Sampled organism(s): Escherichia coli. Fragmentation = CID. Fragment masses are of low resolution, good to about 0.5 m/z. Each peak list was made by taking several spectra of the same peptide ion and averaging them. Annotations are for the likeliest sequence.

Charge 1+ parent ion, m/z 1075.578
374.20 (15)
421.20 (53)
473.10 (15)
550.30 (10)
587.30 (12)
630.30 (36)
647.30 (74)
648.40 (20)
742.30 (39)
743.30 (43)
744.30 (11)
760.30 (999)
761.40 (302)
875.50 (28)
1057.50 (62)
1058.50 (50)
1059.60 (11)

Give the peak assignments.
421.20 (y3+); 647.30 (y5+); 760.30 (y6+); 875.50 (y7+); 1057.50 (p-H2O+); 648.40 (y5+ M+1); 761.40 (y6+ M+1)

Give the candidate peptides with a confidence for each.
#1 ISDIPEFVR (99%)

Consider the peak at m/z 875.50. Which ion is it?
Ion y7+ is the peak at m/z 875.50: the last 7 residues (DIPEFVR), charge 1+.

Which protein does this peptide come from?
Aspartate ammonia-lyase (aspA, P0AC38), residues 41 to 49.

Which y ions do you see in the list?
y3, y5, y6 and y7.

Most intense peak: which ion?
Identity of m/z 760.30: y6+ - the last 6 residues (IPEFVR), charge 1+.